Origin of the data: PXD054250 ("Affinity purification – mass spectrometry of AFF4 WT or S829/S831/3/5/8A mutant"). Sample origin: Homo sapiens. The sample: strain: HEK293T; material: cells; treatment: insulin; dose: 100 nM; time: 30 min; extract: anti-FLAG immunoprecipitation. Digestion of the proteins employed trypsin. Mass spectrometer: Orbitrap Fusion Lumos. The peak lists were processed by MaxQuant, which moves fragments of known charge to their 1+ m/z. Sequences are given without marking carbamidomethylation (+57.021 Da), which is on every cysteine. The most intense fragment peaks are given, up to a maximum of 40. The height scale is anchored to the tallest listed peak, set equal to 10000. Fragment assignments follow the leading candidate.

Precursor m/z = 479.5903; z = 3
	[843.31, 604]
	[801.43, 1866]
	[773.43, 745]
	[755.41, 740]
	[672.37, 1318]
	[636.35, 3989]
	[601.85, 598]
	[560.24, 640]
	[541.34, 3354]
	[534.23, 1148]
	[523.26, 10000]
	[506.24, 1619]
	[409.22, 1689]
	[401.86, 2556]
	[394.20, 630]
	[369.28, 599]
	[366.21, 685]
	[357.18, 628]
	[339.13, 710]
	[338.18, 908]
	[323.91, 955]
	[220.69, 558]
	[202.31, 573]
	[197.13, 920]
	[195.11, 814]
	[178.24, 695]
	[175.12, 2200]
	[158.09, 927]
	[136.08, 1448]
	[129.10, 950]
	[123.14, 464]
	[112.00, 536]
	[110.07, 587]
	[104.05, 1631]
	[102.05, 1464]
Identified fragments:
m/z 175.12: y1 +R
m/z 338.18: y2 +Y
m/z 409.22: y3 +A
m/z 523.26: y4 +N
m/z 636.35: y5 +I
m/z 506.24: y8²⁺ +DME
m/z 541.34: b5
m/z 672.37: b6 +M
m/z 801.43: b7 +E
m/z 158.09: y1-NH3
m/z 773.43: a7
m/z 357.18: internal EIN
m/z 102.05: Imm-E
m/z 104.05: Imm-M
m/z 136.08: Imm-Y
Best hit: KLALDMEINAYR
Confidence: firm
Other candidates: none found
Mass error: -0.2 ppm; Protein match: Lamin-B2 (LMNB2, Q03252); Organism: Homo sapiens; Neutral mass: 1435.749 Da; Specificity: one end was not made by the enzyme